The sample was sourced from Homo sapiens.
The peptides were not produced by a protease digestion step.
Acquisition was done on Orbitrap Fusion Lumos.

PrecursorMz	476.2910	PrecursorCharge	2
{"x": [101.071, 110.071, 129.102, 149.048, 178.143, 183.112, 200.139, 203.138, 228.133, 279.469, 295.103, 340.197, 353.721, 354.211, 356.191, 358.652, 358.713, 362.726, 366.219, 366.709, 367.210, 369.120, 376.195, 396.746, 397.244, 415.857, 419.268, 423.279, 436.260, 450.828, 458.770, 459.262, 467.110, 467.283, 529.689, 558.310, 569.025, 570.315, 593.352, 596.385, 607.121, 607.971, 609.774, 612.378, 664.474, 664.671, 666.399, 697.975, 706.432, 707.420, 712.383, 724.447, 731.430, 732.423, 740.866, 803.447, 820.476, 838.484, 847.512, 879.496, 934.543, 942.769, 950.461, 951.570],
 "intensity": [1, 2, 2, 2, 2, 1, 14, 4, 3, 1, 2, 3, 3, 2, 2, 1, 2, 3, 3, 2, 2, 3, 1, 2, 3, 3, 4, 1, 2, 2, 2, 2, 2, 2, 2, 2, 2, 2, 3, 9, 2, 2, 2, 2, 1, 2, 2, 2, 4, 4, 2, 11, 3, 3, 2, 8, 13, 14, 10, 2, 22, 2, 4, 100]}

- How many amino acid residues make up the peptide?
  A total of 8 residues.

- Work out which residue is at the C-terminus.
  Leucine or isoleucine [L/I].

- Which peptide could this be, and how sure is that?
  NLQKKHAL (0.99)

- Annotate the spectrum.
  precursor 951.57
a2 200.14
b7 820.48
y6 724.45
y5 596.39
b7-NH3 803.45
y7^2 419.27
y2 203.14
y6-NH3 707.42
b2 228.13
y3 340.20
b6-H2O^2 366.22
y6^2 362.73
b6-H2O 731.43
precursor-H2O^2 467.28
b5 612.38
b3 356.19
y6-NH3^2 354.21
b6-NH3^2 366.71
imm(H) 110.07
imm(Q) 101.07

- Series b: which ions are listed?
  b2, b3, b5 and b7.

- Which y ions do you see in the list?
  y2, y3, y5, y6 and y7.

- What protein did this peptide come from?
  Spectrin alpha chain, non-erythrocytic 1 (SPTAN1, Q13813), residues 715 to 722.